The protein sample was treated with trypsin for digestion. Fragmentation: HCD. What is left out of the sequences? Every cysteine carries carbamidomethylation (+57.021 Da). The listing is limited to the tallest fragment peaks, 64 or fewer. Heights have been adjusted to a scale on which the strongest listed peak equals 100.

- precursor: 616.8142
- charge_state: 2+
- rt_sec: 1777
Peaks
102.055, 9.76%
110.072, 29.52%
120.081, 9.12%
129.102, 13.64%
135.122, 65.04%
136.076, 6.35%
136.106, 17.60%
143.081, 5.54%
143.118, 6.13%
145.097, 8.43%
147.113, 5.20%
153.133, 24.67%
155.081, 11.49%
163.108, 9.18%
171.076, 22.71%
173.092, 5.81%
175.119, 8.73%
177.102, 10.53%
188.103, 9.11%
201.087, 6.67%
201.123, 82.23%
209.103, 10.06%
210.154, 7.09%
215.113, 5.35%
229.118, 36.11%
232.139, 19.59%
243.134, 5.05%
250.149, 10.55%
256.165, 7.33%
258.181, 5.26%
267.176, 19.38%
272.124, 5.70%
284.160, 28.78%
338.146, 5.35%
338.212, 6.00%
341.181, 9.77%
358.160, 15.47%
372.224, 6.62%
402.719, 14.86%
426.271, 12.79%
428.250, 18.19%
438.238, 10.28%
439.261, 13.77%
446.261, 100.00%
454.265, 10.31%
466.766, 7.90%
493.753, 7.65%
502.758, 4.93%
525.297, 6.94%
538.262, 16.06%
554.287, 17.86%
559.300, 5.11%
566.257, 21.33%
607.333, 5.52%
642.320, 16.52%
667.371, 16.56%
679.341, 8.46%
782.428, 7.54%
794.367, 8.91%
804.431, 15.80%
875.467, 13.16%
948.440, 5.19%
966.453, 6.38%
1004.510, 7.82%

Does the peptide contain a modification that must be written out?
Yes. To be listed: a heavy SILAC label on K11.

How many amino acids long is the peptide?
11 residues long.

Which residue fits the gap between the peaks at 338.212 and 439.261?
The separation is 101.049, consistent with threonine (T) at residue mass 101.048.

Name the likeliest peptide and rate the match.
DLEAHIDTANK(+6), probability 99%

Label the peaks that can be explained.
imm(E) = 102.055, imm(H) = 110.072, y1-18 = 135.122, y1-17 = 136.106, internal TA-28 = 145.097, y1 = 153.133, internal TA-18 = 155.081, internal TA = 173.092, internal EA = 201.087, a2 = 201.123, internal AH = 209.103, b2 = 229.118, internal LE = 243.134, y2-17 = 250.149, y2 = 267.176, internal EAH = 338.146, y3 = 338.212, b3 = 358.160, y7^2 = 402.719, y8^2 = 438.238, y4 = 439.261, y9-18^2 = 493.753, y9^2 = 502.758, a5 = 538.262, y5 = 554.287, y10^2 = 559.300, b5 = 566.257, y6 = 667.371, b6 = 679.341, b7 = 794.367, y7 = 804.431, y8 = 875.467, b9-18 = 948.440, b9 = 966.453, y9 = 1004.510